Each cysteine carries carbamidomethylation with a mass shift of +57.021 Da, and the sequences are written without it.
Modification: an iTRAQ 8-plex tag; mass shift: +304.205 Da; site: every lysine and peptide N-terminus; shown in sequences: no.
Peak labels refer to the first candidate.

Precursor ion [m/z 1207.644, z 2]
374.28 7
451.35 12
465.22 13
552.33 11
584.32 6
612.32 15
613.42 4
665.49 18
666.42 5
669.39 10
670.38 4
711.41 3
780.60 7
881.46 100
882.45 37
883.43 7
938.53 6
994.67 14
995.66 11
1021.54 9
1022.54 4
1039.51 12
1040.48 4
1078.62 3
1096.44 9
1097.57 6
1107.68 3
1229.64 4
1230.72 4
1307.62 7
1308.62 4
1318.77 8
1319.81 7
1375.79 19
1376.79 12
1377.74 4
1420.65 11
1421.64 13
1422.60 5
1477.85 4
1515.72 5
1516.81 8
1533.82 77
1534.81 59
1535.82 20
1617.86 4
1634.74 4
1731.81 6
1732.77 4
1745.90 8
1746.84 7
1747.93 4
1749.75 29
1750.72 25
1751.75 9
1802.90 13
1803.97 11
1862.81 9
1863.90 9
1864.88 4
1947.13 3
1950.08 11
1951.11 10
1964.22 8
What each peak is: 451.35 y(1), 465.22 b(1), 552.33 y(2), 584.32 a(2), 612.32 b(2), 613.42 b(2) isotope, 665.49 y(3), 666.42 y(3) isotope, 669.39 b(3), 670.38 b(3) isotope, 780.60 y(4), 881.46 b(5) or y(5), 938.53 b(6), 994.67 y(6), 995.66 y(6) isotope, 1021.54 b(7)-H2O, 1022.54 b(7)-H2O isotope, 1039.51 b(7), 1040.48 b(7) isotope, 1078.62 b(8)-H2O, 1096.44 b(8), 1097.57 b(8) isotope, 1107.68 y(7), 1307.62 b(10), 1308.62 b(10) isotope, 1318.77 y(9), 1319.81 y(9) isotope, 1375.79 y(10), 1376.79 y(10) isotope, 1420.65 b(11), 1515.72 b(12)-H2O, 1533.82 y(12) or b(12), 1617.86 b(13)-NH3, 1634.74 b(13), 1731.81 b(14)-H2O, 1745.90 y(14), 1746.84 y(14) isotope, 1749.75 b(14), 1750.72 b(14) isotope, 1802.90 y(15), 1803.97 y(15) isotope, 1862.81 b(15), 1863.90 b(15) isotope, 1950.08 y(16), 1951.11 y(16) isotope
Interpretation: CFGPDGTGPNILTDITK
Confidence: 99%
Other candidates: none
PTMs: only the fixed ones; Bonds covered: 12 of 16; Specificity: one end was not made by the enzyme; Stretches of unproven order: P4-G6, P9-N10, L12-T13

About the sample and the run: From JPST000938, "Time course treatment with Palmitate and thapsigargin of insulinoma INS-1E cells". This one is from Rattus rattus. Proteins were cut into peptides with trypsin. Instrument: LTQ Orbitrap Velos; fragmentation: CID. Fragment masses are of low resolution, good to about 0.5 m/z.